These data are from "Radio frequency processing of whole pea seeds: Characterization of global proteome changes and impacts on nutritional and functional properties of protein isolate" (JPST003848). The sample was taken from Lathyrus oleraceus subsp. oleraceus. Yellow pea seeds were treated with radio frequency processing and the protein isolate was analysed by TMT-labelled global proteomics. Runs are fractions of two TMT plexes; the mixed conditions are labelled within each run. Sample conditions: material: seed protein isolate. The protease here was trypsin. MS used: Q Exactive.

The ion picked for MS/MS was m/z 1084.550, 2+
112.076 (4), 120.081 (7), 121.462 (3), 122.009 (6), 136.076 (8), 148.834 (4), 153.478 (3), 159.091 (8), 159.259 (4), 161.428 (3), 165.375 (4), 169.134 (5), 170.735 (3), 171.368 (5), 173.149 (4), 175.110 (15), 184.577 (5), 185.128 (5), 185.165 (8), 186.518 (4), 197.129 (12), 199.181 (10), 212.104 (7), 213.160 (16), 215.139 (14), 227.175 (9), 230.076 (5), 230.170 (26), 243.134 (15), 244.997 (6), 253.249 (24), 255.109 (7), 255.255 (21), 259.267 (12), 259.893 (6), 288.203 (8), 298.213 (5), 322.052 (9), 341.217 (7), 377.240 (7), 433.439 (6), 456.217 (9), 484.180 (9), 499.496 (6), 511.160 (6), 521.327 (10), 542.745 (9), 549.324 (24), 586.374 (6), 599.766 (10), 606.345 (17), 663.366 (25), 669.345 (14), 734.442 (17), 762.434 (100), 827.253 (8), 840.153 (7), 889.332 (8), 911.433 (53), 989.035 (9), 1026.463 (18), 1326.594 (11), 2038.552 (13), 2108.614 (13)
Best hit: [+229.1629]-YGVGGVC[+45.9877]N[+0.9840]GGGGASALVLELV
Conf.: tentative, 45%
Observed mass: 2167.085 Da
Labelled peaks: b(3) +[+229.1629]-YGV (549.324), b(4) +G (606.345), b(5) +G (663.366), b(6) +V (762.434), b(7) +C[+45.9877] (911.433), b(8) +N[+0.9840] (1026.463), y(2)-H2O (213.160), a(3) (521.327), a(6) (734.442), int(N[+0.9840]GG) (230.076), int(C[+45.9877]N[+0.9840]G) (322.052), immonium Y (136.076), intact tag (230.170)